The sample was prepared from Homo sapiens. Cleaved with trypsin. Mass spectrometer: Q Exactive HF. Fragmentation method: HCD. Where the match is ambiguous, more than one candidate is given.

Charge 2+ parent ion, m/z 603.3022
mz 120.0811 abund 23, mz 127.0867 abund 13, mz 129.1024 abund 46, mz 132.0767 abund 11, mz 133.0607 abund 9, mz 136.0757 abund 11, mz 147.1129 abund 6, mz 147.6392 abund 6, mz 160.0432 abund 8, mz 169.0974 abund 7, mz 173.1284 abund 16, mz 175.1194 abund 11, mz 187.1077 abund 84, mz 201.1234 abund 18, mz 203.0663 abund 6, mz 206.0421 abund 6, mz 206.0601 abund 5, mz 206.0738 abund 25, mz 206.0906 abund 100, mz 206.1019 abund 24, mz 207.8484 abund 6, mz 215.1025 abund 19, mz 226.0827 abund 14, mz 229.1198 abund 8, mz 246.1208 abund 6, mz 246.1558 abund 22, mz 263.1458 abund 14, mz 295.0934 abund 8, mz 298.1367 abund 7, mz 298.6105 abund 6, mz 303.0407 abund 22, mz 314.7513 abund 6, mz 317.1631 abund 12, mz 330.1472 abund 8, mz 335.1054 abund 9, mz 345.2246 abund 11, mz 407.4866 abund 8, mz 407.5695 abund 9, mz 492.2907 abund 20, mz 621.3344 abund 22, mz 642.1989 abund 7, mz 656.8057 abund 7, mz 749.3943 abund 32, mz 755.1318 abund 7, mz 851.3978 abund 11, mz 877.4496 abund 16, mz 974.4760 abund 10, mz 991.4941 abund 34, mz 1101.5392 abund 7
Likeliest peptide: DVNQQEFVRA (confidence 0.99)
Mods: none; Precursor error: +5.1 ppm; Intensity explained: 36%; Backbone bonds with an ion: 7 of 9; Cleavage: one end was not made by the enzyme; Order not shown by the fragments: D1-V2, R9-A10
Peak identities:
mz 120.0811 abund 23 (imm. F), mz 127.0867 abund 13 (unknown), mz 129.1024 abund 46 (unknown), mz 132.0767 abund 11 (unknown), mz 133.0607 abund 9 (unknown), mz 136.0757 abund 11 (unknown), mz 147.1129 abund 6 (unknown), mz 147.6392 abund 6 (unknown), mz 160.0432 abund 8 (unknown), mz 169.0974 abund 7 (unknown), mz 173.1284 abund 16 (unknown), mz 175.1194 abund 11 (unknown), mz 187.1077 abund 84 (a_2), mz 201.1234 abund 18 (unknown), mz 203.0663 abund 6 (unknown), mz 206.0421 abund 6 (unknown), mz 206.0601 abund 5 (unknown), mz 206.0738 abund 25 (unknown), mz 206.0906 abund 100 (unknown), mz 206.1019 abund 24 (unknown), mz 207.8484 abund 6 (unknown), mz 215.1025 abund 19 (b_2), mz 226.0827 abund 14 (unknown), mz 229.1198 abund 8 (unknown), mz 246.1208 abund 6 (unknown), mz 246.1558 abund 22 (y_2), mz 263.1458 abund 14 (unknown), mz 295.0934 abund 8 (unknown), mz 298.1367 abund 7 (unknown), mz 298.6105 abund 6 (unknown), mz 303.0407 abund 22 (unknown), mz 314.7513 abund 6 (unknown), mz 317.1631 abund 12 (unknown), mz 330.1472 abund 8 (unknown), mz 335.1054 abund 9 (unknown), mz 345.2246 abund 11 (y_3), mz 407.4866 abund 8 (unknown), mz 407.5695 abund 9 (unknown), mz 492.2907 abund 20 (y_4), mz 621.3344 abund 22 (y_5), mz 642.1989 abund 7 (unknown), mz 656.8057 abund 7 (unknown), mz 749.3943 abund 32 (y_6), mz 755.1318 abund 7 (unknown), mz 851.3978 abund 11 (unknown), mz 877.4496 abund 16 (y_7), mz 974.4760 abund 10 (y_8-NH3), mz 991.4941 abund 34 (y_8), mz 1101.5392 abund 7 (unknown)